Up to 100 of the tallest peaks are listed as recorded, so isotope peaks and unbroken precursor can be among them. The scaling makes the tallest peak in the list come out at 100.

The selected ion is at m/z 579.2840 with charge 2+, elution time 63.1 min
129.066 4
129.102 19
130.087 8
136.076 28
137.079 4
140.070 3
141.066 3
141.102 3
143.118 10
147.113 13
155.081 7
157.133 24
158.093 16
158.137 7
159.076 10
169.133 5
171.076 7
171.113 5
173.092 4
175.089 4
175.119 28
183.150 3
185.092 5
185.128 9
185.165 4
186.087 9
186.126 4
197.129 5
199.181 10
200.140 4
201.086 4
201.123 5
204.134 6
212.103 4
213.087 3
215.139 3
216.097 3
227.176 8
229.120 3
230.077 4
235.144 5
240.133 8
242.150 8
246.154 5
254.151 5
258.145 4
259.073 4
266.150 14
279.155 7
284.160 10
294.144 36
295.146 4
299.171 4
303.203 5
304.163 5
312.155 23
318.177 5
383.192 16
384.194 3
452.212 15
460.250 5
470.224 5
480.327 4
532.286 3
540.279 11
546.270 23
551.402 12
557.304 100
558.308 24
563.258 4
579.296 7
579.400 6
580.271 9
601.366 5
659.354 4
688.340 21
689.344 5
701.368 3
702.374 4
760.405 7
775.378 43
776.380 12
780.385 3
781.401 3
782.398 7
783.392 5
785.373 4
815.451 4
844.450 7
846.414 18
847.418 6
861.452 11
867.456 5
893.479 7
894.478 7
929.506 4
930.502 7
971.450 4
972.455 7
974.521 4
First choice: (pyro)-QTVASMPGVER (99%)
Calculated monoisotopic mass: 1156.5547 Da | Precursor mass error: -1.0 ppm | Cleavages seen: 8 of 10 | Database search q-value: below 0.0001 | Protein's organism: Cupriavidus metallidurans | Residues whose order the peaks leave open: Q1-T2, G8-V9
Fragment annotation: 175.119 (y1); 304.163 (y2); 460.250 (y4); 557.304 (y5); 279.155 (y5++); 688.340 (y6); 775.378 (y7); 846.414 (y8); 213.087 (b2); 312.155 (b3); 383.192 (b4); 470.224 (b5); 158.093 (y1-NH3); 540.279 (y5-NH3); 294.144 (b3-H2O); 452.212 (b5-H2O); 185.092 (a2); 284.160 (a3); 141.066 (int(AS-H2O)); 143.118 (int(VA-CO)); 155.081 (int(PG)); 159.076 (int(AS)); 171.113 (int(VA)); 201.123 (int(TV)); 229.120 (int(VE)); 240.133 (int(VAS-H2O)); 254.151 (int(PGV)); 258.145 (int(VAS)); 295.146 (b3-H2O isotope); 384.194 (b4 isotope); 558.308 (y5 isotope); 689.344 (y6 isotope); 776.380 (y7 isotope); 847.418 (y8 isotope)

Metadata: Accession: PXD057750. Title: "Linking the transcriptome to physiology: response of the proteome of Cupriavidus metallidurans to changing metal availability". Organism(s): Cupriavidus metallidurans CH34. Conditions of this sample: medium: Tris-buffered mineral salt medium with sodium gluconate. Digestion protease: trypsin. The fragmentation method was HCD, and the measurements were made on Orbitrap Exploris 480.